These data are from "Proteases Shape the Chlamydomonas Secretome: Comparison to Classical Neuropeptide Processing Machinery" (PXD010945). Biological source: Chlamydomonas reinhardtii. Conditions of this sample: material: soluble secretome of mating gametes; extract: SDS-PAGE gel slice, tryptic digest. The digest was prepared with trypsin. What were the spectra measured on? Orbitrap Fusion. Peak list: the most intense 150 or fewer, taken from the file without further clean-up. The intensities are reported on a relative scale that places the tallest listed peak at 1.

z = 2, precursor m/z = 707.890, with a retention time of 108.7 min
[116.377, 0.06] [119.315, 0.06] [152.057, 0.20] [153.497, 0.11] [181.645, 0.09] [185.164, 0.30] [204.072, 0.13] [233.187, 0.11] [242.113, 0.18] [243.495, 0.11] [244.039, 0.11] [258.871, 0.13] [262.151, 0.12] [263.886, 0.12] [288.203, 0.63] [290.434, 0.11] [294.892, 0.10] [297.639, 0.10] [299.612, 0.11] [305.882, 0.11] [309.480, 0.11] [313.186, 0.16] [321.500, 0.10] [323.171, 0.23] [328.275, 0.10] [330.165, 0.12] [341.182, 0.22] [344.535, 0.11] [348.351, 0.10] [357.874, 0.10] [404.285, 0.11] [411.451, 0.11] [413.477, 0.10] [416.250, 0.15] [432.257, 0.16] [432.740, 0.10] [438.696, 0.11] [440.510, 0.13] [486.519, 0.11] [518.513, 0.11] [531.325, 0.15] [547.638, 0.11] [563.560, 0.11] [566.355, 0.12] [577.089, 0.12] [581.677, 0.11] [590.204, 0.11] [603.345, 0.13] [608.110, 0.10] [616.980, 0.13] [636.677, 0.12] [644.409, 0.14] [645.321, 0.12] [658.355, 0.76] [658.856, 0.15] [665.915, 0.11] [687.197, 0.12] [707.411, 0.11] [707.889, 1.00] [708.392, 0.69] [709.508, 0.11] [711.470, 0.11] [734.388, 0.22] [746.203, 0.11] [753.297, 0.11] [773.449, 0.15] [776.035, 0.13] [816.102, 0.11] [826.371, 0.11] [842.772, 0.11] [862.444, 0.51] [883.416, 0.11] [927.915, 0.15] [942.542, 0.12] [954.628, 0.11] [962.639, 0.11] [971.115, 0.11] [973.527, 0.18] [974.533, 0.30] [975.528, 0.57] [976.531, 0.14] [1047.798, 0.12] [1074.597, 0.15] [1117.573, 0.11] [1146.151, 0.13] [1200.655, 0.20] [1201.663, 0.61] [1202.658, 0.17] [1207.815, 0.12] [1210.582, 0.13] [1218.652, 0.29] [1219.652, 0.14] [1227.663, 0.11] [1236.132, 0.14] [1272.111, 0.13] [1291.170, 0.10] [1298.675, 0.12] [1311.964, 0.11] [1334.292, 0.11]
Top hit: VPGSVIQMVTDLR (confident)
Mods: none | Calculated monoisotopic mass: 1413.7650 Da | Share of listed intensity explained: 38% | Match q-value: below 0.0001 | Protein's organism: Chlamydomonas reinhardtii | Neutral mass: 1413.765 Da | Residues the ladder does not order: G3-S4, V9-D11, L12-R13
Labelled peaks:
y(2)	288.203
y(5)	603.345
y(6)	734.388
y(7)	862.444
y(8)	975.528
y(9)	1074.597
y(11)	1218.652
y(12)(2+)	658.355
b(4)	341.182
y(12)-NH3	1298.675
b(4)-H2O	323.171
a(4)	313.186
p(2+)	707.889
int PGS	242.113
int TDL	330.165
y(12)(2+) isotope	658.856
p(2+) isotope	708.392
y(8) isotope	976.531
y(11) isotope	1219.652